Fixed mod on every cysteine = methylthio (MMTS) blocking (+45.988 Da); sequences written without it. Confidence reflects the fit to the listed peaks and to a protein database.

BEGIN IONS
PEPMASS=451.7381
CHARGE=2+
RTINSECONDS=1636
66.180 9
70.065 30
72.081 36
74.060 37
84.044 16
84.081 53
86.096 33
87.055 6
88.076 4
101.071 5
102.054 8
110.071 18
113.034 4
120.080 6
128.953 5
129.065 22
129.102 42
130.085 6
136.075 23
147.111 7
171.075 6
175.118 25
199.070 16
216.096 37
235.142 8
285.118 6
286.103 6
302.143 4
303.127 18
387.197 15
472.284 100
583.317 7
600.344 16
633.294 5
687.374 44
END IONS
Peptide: TNSQPLSR (secure, 99%)
PTMs: none | Formula: C36H63N13O14 | Theoretical neutral mass: 901.4617 Da | Intensity explained: 59% | Bonds covered: 4 of 7 | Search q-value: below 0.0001 | Order not shown by the fragments: T1-N2, P5-S7
Fragment annotation:
y(4)	472.28
y(6)	687.37
b(2)	216.10
a(1)	74.06
Imm-L/I	86.10
Imm-P	70.07
y(1)	175.12
b(3)	303.13
Imm-Q-17	84.04
b(2)-17	199.07
y(5)	600.34
y(5)-17	583.32
Imm-N	87.06
b(3)-17	286.10
b(3)-18	285.12
Imm-Q	101.07

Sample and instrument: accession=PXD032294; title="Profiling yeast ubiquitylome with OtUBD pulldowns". Species sampled: Saccharomyces cerevisiae. Recorded for this sample: material: whole cell lysate, affinity pulldown eluate; medium: YPD; time: mid-exponential phase. Peptides were produced with trypsin as the protease. MS used: Q Exactive.